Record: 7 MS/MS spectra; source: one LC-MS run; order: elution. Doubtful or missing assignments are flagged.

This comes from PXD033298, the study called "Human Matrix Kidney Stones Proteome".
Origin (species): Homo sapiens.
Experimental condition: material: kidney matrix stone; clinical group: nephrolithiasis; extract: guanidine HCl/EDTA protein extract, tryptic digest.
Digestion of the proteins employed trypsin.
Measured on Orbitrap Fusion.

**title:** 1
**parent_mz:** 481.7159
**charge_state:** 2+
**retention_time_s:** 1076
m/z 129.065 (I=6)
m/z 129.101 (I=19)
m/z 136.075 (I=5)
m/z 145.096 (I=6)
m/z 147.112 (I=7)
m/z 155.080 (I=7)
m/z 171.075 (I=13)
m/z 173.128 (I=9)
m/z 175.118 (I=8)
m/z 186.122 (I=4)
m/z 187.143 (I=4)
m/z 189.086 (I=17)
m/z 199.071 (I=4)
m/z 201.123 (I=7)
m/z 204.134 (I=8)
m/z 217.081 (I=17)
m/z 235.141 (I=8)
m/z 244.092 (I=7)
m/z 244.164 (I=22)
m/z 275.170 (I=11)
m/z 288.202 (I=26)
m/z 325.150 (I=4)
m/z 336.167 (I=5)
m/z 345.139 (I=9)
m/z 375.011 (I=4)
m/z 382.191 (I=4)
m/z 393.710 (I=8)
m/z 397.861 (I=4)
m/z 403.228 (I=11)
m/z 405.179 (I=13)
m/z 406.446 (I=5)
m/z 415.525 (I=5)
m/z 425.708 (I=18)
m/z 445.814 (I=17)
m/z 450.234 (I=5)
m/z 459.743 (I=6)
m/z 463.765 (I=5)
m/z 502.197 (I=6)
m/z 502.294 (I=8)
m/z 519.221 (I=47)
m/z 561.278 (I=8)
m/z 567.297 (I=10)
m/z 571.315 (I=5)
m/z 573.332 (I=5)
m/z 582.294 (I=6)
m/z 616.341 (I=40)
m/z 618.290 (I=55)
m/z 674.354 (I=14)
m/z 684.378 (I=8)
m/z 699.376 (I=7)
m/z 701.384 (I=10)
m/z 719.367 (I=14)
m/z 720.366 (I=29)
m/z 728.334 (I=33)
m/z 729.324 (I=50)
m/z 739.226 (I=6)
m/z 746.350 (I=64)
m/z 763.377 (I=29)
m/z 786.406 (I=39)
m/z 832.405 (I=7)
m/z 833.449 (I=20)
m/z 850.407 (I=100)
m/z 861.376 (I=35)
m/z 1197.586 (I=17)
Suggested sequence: TDQVNC[+58.0055]PK
Confidence in the match: 90%
Also possible: none found
Taxon: Homo sapiens
Peak assignments: y(6) at 746.350 | y(5) at 618.290 | y(6)-NH3 at 729.324 | y(4) at 519.221 | y(7) at 861.376 | y(2) at 244.164 | y(1)-H2O at 129.101 | b(2) at 217.081 | a(2) at 189.086 | y(3) at 405.179 | b(3) at 345.139 | y(1) at 147.112 | y(4)-NH3 at 502.197 | b(2)-H2O at 199.071

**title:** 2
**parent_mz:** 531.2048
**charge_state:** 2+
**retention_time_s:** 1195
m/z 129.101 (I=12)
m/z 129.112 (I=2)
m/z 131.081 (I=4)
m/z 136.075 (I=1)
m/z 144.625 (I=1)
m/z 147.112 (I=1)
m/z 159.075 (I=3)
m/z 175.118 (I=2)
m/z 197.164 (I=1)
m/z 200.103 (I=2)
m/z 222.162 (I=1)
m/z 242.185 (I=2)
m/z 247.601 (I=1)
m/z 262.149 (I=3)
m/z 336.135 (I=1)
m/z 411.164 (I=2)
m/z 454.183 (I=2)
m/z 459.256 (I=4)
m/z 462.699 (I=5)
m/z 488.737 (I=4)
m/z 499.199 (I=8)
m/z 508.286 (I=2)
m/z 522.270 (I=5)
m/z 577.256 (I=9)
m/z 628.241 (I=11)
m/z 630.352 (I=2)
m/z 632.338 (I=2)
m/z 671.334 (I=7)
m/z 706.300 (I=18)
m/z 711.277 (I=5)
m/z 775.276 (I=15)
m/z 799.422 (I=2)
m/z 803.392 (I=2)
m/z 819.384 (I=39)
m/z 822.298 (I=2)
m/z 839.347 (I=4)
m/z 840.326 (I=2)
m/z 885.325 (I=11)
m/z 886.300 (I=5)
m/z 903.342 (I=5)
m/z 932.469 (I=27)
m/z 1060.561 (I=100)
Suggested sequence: SAQM[+15.9949]EYC[+58.0055]R
Confidence in the match: 90%
Also possible: none found
Taxon: Homo sapiens
Peak assignments: y(5) at 775.276 | y(4) at 628.241 | y(6)-H2O at 885.325 | y(3) at 499.199 | y(6) at 903.342 | y(5)-CH4SO at 711.277 | y(6)-NH3 at 886.300 | a(2) at 131.081 | b(2) at 159.075 | y(1) at 175.118 | imm. R at 129.112 | y(2) at 336.135 | imm. Y at 136.075

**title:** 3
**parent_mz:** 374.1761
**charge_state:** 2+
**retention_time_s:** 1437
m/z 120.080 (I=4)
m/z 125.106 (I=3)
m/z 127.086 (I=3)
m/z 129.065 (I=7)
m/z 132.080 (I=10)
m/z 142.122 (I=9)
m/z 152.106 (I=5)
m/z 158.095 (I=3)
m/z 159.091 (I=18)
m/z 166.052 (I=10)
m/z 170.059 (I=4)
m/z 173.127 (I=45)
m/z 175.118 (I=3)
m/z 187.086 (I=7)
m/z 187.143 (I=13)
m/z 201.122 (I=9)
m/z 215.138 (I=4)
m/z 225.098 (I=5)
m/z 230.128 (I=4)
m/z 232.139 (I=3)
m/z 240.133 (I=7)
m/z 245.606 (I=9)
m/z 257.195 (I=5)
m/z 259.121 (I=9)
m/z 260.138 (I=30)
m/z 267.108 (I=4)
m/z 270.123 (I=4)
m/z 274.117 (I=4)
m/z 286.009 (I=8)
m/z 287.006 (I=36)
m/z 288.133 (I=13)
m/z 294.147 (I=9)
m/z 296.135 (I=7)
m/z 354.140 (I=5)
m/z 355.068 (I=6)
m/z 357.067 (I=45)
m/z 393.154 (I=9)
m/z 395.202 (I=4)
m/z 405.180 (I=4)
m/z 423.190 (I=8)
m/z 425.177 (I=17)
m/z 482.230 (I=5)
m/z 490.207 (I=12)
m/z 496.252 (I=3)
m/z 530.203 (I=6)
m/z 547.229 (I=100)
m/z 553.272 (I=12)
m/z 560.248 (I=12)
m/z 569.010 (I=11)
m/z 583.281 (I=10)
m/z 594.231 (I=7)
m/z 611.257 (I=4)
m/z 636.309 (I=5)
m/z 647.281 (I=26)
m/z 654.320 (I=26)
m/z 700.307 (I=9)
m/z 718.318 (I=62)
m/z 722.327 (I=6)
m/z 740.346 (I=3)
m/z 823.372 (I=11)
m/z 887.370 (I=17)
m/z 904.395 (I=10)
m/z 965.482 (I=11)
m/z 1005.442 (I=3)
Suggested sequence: SLGPC[+58.0055]GR
Confidence in the match: 80%
Also possible: none found
Peak assignments: y(5) at 547.229 | a(2) at 173.127 | y(4) at 490.207 | b(2) at 201.122 | y(3) at 393.154 | y(4)++ at 245.606 | b(3)-H2O at 240.133 | y(5)-NH3 at 530.203 | y(5)++ at 274.117 | y(1) at 175.118 | y(2) at 232.139

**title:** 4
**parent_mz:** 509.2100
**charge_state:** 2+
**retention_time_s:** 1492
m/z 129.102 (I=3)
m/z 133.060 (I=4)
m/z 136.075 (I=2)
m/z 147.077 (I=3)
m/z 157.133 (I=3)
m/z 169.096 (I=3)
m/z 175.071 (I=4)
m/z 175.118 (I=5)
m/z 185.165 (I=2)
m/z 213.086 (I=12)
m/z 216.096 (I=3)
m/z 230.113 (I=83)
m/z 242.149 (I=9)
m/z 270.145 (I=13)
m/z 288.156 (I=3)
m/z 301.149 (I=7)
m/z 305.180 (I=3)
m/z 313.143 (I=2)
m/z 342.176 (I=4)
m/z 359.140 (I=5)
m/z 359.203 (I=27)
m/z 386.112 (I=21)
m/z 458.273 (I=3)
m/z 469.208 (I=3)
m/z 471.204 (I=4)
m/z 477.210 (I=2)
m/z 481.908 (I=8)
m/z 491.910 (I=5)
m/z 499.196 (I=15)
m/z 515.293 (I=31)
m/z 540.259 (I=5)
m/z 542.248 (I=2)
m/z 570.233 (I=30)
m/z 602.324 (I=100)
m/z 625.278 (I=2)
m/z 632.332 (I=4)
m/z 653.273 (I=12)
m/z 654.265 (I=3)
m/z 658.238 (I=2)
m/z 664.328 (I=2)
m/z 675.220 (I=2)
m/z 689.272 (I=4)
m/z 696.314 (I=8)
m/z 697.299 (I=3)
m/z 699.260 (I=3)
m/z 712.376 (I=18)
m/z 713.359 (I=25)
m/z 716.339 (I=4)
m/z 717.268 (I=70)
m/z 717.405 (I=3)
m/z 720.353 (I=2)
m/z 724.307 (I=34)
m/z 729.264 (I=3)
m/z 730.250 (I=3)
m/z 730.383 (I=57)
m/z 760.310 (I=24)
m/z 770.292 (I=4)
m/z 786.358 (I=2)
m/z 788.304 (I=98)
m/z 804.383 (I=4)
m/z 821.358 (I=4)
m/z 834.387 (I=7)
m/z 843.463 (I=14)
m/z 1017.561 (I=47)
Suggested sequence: SC[+58.0055]HLAM[+15.9949]APN
Confidence in the match: 85%
Also possible: none found
Taxon: Homo sapiens
Peak assignments: b(7) at 788.304 | y(2) at 230.113 | b(6) at 717.268 | b(7)-CH4SO at 724.307 | b(5) at 570.233 | a(7) at 760.310 | b(3) at 386.112 | b(4) at 499.196 | y(2)-NH3 at 213.086 | b(6)-CH4SO at 653.273 | y(3) at 301.149 | b(6)++ at 359.140 | b(8)-CH4SO at 821.358 | a(6) at 689.272 | y(1) at 133.060 | a(4) at 471.204 | b(7)-H2O at 770.292 | b(6)-H2O at 699.260 | precursor-CH4SO++ at 477.210

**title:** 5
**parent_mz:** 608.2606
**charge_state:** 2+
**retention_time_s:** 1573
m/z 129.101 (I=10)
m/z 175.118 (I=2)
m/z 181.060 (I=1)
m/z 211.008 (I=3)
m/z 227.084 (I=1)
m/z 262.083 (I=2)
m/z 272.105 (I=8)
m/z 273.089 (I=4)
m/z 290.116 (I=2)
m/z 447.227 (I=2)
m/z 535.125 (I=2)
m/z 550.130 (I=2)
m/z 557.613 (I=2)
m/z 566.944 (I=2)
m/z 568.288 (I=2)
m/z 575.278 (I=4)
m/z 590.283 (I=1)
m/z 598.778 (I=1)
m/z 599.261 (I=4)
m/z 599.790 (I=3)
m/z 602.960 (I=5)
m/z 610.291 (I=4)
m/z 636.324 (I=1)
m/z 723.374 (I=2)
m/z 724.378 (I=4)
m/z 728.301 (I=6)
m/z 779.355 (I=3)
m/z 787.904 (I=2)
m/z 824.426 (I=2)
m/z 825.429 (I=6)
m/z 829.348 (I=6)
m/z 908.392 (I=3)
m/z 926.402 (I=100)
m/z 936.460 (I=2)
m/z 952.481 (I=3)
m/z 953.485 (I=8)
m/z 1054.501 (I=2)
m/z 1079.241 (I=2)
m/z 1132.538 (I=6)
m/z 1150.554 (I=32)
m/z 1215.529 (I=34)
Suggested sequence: C[+58.0055]KPTC[+58.0055]SGTRF
Confidence in the match: 80%
Also possible: none found
Peak assignments: y(8) at 926.402 | b(2)-H2O at 272.105 | y(7) at 829.348 | y(6) at 728.301 | b(2)-NH3 at 273.089 | y(8)-H2O at 908.392 | b(2) at 290.116 | y(9) at 1054.501

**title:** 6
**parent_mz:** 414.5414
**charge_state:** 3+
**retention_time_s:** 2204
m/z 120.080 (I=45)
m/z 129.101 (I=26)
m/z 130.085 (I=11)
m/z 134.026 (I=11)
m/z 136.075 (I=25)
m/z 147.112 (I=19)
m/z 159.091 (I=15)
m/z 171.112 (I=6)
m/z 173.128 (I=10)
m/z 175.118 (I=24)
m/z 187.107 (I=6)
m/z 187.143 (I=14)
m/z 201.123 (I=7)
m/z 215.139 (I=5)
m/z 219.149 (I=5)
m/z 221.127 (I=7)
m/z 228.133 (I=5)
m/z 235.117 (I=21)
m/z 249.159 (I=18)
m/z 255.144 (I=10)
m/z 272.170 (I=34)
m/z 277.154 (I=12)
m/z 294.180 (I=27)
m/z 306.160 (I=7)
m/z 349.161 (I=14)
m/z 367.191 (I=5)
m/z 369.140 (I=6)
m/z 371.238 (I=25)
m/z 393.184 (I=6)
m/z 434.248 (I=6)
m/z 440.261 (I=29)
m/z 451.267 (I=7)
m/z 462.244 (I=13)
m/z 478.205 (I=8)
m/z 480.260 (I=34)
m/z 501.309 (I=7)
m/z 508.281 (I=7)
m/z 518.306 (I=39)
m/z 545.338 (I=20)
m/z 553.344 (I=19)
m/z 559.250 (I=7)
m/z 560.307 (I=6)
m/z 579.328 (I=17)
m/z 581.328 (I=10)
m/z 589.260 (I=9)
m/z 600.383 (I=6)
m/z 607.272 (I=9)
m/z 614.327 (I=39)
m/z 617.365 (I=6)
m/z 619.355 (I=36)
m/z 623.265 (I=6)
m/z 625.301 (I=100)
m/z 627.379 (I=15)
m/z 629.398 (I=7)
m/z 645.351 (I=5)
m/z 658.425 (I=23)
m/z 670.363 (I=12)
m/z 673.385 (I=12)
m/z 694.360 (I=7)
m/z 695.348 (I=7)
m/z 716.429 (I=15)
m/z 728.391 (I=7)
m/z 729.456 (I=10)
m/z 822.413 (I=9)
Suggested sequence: PHNIC[+58.0055]TFVPR
Confidence in the match: 90%
Also possible: none found
Taxon: Homo sapiens
Peak assignments: imm. F at 120.080 | y(4) at 518.306 | y(5) at 619.355 | y(2) at 272.170 | y(3) at 371.238 | y(1) at 175.118 | b(2) at 235.117 | b(3) at 349.161 | b(4) at 462.244 | y(2)-NH3 at 255.144 | a(4) at 434.248

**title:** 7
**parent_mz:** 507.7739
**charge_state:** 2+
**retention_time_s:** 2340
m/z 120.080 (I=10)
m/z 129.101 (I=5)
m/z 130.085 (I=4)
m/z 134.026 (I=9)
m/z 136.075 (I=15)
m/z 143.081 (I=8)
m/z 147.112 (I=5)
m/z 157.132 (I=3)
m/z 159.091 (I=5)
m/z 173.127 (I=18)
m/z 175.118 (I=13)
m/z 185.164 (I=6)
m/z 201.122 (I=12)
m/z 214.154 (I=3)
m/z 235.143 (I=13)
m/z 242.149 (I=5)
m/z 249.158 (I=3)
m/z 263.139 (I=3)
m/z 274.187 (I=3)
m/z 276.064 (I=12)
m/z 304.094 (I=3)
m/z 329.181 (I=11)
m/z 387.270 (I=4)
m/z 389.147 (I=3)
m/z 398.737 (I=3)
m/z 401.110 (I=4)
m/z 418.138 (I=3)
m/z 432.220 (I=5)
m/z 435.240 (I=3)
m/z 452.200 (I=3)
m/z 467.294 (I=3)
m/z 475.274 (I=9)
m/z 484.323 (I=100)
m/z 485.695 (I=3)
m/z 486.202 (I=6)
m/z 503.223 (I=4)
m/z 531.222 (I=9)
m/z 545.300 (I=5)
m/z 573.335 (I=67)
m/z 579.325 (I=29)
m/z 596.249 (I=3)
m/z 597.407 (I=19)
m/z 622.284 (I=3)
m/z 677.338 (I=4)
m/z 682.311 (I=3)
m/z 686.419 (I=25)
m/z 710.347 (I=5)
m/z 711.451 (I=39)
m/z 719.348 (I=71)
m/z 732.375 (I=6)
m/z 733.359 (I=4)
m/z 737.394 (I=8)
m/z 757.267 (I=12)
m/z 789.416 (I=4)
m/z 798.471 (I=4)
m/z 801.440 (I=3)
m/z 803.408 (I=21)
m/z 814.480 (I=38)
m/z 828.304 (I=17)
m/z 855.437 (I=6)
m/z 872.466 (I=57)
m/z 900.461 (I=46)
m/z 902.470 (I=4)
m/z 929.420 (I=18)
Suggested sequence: AAC[+58.0055]NLPIVR
Confidence in the match: 90%
Also possible: none found
Taxon: Homo sapiens
Peak assignments: y(4) at 484.323 | y(7) at 872.466 | y(6) at 711.451 | y(5) at 597.407 | y(1) at 175.118 | b(5) at 531.222 | b(2) at 143.081 | y(7)-NH3 at 855.437 | internal C[+58.0055]NLP at 486.202 | b(4)-NH3 at 401.110 | y(3) at 387.270 | a(5) at 503.223 | internal C[+58.0055]NL at 389.147 | y(4)-NH3 at 467.294 | b(4) at 418.138 | y(2) at 274.187 | b(3) at 304.094